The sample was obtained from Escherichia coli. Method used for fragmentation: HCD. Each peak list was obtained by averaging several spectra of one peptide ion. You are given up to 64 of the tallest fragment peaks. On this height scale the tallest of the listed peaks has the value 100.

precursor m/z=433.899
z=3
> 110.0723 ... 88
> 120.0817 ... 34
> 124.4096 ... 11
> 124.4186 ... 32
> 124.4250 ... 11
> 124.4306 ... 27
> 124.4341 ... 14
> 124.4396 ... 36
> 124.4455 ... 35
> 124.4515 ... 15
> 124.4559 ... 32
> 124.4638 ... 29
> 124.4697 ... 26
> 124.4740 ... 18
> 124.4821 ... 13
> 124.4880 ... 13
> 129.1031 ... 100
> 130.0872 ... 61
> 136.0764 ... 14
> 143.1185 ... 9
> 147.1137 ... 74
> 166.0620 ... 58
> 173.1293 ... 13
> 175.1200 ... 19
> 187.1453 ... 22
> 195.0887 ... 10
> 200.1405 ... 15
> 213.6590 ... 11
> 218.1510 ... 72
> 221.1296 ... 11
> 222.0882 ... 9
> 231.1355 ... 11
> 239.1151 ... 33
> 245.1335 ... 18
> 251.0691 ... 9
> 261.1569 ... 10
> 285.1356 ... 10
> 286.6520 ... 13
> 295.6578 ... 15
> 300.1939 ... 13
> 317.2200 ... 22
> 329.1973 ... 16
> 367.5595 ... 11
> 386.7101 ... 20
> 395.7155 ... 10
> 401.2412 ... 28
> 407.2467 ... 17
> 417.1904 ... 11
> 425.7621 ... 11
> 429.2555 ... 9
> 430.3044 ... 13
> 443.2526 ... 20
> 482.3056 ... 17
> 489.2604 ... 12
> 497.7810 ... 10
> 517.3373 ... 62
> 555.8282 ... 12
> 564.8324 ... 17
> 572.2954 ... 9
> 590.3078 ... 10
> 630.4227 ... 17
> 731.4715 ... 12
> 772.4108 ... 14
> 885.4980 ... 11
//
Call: THLHT[Phospho]LSLVAK (prob. 0.95)
Molecular formula: C55H95N16O18P | Explained intensity: 51% | From protein: Nitrogen regulatory protein (ptsN, P69829) | Position in protein: 119-129 | Order taken from the database: T1-H2, L3-H4
Peak labels: {"H immonium": 110.0723, "y(1)-H2O": 129.1031, "y(1)-NH3": 130.0872, "y(1)": 147.1137, "y(2)-H2O": 200.1405, "y(2)": 218.1510, "b(2)": 239.1151, "b(4)^2+": 245.1335, "b(5)-H3PO4^2+": 286.6520, "y(3)-NH3": 300.1939, "y(3)": 317.2200, "b(7)-H3PO4^2+": 386.7101, "p-H3PO4^3+": 401.2412, "y(8)-H3PO4^2+": 425.7621, "y(4)": 430.3044, "b(8)-H3PO4^2+": 443.2526, "y(9)-H3PO4^2+": 482.3056, "b(4)": 489.2604, "y(5)": 517.3373, "b(5)-H3PO4": 572.2954, "y(6)": 630.4227, "b(7)-H3PO4": 772.4108, "b(8)-H3PO4": 885.4980}